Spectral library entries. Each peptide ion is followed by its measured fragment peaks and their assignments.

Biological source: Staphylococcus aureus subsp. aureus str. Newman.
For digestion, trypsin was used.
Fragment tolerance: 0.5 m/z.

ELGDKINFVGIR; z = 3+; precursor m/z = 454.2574
129.31  2;
157.14  2;
167.09  2;
175.08  3 = y1+;
187.10  4;
195.08  1;
197.23  6;
201.18  1;
212.06  6;
215.16  3 = a2+;
217.96  2;
222.72  6 = y4++;
224.40  2;
225.06  8 = b2-H2O+;
226.18  2;
228.29  2;
230.01  3;
242.14  2;
243.14  2 = b2+;
244.03  1;
245.13  2;
247.15  1;
258.85  3;
284.21  4;
288.27  5 = y2+;
296.17  6;
325.20  8;
341.02  10;
345.21  100 = y3+;
351.25  9;
353.25  9 = y6++;
369.28  12;
379.21  12;
397.19  30 = b4-H2O+;
408.24  14;
426.22  26 = y4-H2O+;
436.21  46;
437.23  18;
442.24  26;
444.39  30 = y4+;
477.27  17;
485.77  17;
499.77  46 = b9-H2O++;
503.71  7;
528.36  8 = b10-H2O++;
559.88  45 = y10++;
572.40  5;
574.61  5;
591.49  13 = y5+;
615.49  4;
620.46  3;
623.11  3;
624.15  4;
638.41  11 = b6-H2O+;
665.52  3;
705.51  5 = y6+;
706.63  3 = y6+ isotope;
735.46  6;
752.60  22;
760.49  2;
761.59  1;
881.53  2;
882.54  3;
899.61  47 = b8-H2O+
Certainty: high

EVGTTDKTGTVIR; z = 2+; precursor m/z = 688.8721
317.21  2;
355.33  2;
369.20  2 = b4-H2O+;
373.21  1;
387.56  3;
399.34  1;
424.30  1;
426.22  6;
444.31  2;
452.25  2;
470.28  2;
489.32  4;
525.36  5;
542.40  3;
543.33  3;
545.38  7 = y5+;
546.47  4;
566.05  7;
574.82  13 = y11++;
575.44  5;
624.52  11 = y12++;
644.42  5;
646.49  9 = y6+;
653.41  4;
657.59  5;
670.64  35;
671.45  27;
680.01  100 = precursor-H2O++;
774.53  9 = y7+;
775.48  2 = y7+ isotope;
814.46  1 = b8-H2O+;
832.61  1;
889.58  8 = y8+;
890.65  2 = y8+ isotope;
891.77  1;
901.93  2;
908.52  2;
973.80  1;
979.51  4;
990.65  5;
991.72  2;
1148.68  4 = y11+;
1149.71  1 = y11+ isotope
Certainty: high

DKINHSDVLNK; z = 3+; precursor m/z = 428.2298
129.17  3 = y1-H2O+;
130.14  1;
147.13  2;
169.08  3;
175.21  1;
208.16  1;
209.17  3;
226.09  11 = b2-H2O+;
227.15  2;
242.29  1;
244.17  3;
247.17  1;
260.09  5;
261.17  2;
282.12  7;
290.68  5;
295.99  3;
304.56  8;
339.38  6;
348.32  9 = b6++;
378.44  9;
384.07  31 = y10-H2O+++;
389.99  42 = y10+++;
405.62  7 = b7++;
410.57  24;
416.57  100;
419.03  20;
421.83  10;
463.95  12 = y8++;
473.32  8 = y4+;
500.98  5;
502.64  8;
505.36  6;
511.23  11;
511.98  21 = b9++;
520.44  38 = y9++;
560.16  7;
569.11  7 = b10++;
577.70  4;
580.49  3;
588.43  11 = y5+;
589.59  4 = y5+ isotope;
608.53  2 = b5+;
632.64  3;
642.46  2;
675.48  11 = y6+;
676.57  1 = y6+ isotope;
812.59  1 = y7+;
909.60  1 = b8+
Certainty: high

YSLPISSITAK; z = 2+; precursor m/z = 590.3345
223.14  2;
233.09  4 = b2-H2O+;
251.08  3 = b2+;
301.26  1;
319.23  1 = y3+;
346.15  17 = b3-H2O+;
364.09  2;
387.26  1;
389.25  2;
408.78  13 = y8++;
456.27  3;
457.41  2;
459.57  1;
461.36  1;
465.34  25 = y9++;
474.38  3;
475.37  3;
519.39  3 = y5+;
544.57  3;
568.94  3;
572.22  8;
573.23  3;
574.62  2;
578.19  3;
581.20  11 = precursor-H2O++;
606.35  7 = y6+;
643.59  1;
647.64  1;
655.74  2;
656.40  4;
657.04  2;
690.47  2;
691.54  2;
718.62  2;
719.53  4 = y7+;
726.16  2;
735.16  4;
771.14  2;
790.73  3;
791.65  5;
798.83  2;
799.69  3;
816.58  100 = y8+;
891.58  1;
917.64  1;
918.61  2;
929.66  11 = y9+;
937.60  1;
1016.73  2 = y10+
Certainty: high